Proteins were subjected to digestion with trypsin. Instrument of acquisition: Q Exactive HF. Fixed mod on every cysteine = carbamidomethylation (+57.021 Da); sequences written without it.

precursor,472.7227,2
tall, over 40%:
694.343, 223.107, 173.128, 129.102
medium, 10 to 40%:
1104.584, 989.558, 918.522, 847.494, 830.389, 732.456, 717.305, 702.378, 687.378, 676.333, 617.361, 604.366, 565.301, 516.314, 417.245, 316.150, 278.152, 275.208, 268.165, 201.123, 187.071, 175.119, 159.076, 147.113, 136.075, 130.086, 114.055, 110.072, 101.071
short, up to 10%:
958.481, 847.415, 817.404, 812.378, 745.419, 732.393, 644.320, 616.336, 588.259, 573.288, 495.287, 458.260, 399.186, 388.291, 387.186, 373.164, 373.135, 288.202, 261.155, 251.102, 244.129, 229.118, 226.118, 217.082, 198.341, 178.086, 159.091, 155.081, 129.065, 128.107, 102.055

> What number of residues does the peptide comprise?
It has 8 residues.

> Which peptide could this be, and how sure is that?
SYETSVMK - 98%

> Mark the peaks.
102.055 = imm(E), 129.102 = y1-H2O, 130.086 = y1-NH3, 136.075 = imm(Y), 147.113 = y1, 223.107 = a2, 251.102 = b2, 278.152 = y2, 565.301 = y5, 676.333 = y6-H2O, 694.343 = y6

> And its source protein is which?
SH2 domain-containing protein (A0A5K4F5P4), residues 20 to 27; number of other genes with the same peptide: 2.